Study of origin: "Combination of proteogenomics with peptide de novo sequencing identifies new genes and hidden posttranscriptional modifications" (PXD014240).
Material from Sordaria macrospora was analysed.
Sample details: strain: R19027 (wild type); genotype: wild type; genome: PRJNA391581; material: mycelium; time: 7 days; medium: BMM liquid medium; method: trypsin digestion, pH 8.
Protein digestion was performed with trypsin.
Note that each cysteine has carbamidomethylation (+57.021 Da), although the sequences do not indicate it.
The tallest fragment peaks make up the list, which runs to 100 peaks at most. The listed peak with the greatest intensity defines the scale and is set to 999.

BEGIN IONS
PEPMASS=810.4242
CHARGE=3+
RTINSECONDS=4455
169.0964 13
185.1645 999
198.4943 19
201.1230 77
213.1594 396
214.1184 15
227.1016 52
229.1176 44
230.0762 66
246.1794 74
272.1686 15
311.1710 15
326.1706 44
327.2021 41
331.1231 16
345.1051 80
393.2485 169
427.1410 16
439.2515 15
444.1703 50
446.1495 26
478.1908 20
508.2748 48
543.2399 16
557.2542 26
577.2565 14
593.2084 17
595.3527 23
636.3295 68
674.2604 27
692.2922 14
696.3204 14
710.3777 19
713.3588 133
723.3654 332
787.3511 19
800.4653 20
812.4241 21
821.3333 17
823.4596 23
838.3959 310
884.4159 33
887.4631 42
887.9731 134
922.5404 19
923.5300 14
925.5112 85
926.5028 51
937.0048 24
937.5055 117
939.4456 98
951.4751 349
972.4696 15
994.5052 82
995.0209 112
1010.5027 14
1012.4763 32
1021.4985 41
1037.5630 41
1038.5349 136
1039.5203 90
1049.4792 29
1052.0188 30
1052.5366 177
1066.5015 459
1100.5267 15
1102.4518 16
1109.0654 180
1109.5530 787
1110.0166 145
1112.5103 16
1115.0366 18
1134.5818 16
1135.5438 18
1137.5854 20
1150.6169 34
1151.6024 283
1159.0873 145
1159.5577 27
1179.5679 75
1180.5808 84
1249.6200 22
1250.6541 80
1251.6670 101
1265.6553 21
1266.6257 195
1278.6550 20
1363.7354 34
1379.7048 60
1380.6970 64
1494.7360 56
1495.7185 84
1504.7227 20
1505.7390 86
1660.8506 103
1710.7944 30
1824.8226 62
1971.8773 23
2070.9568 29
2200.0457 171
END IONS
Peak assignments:
* 246.1794 = y2+ +VK
* 393.2485 = y3+ +F
* 508.2748 = y4+ +D
* 636.3295 = y6+ +GA
* 723.3654 = y7+ +S
* 838.3959 = y8+ +D
* 951.4751 = y9+ +L
* 1066.5015 = y10+ +N[+0.9840]
* 1278.6550 = y12+ +VL
* 1660.8506 = y15+ +RPE
* 887.4631 = y16++ +L
* 937.0048 = y17++ +V
* 213.1594 = b2+ +IV
* 327.2021 = b3+ +N
* 557.2542 = b5+ +DD
* 925.5112 = b8+ +VLR
* 1151.6024 = b10+ +PE
* 1049.4792 = y10-NH3+
* 1100.5267 = y20-NH3++
* 1134.5818 = b10-NH3+
* 1010.5027 = b19-NH3++
* 185.1645 = a2+
* 201.1230 = internal-EV-CO
* 214.1184 = internal-VN
* 227.1016 = internal-PE
* 229.1176 = internal-EV
* 230.0762 = internal-ND
* 326.1706 = internal-PEV
* 331.1231 = internal-DSGA
* 345.1051 = internal-NDD
* 439.2515 = internal-PEVL
* 444.1703 = internal-VNDD
Peptide: IVNDDVLRPEVLN[+0.9840]LDSGADFVK, probability 99%
Calculated mass: 2428.2486 Da
Explained intensity: 50%
Bond coverage: 15 of 21
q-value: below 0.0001
Protein: Phosphoacetylglucosamine mutase (SMACR_05188, A0A8S8ZSI7)
Position in protein: 245-266
Precursor neutral mass: 2428.251 Da
Order not fixed by the main ion series: I1-V2, P9-E10, V11-L12, G17-A18, V21-K22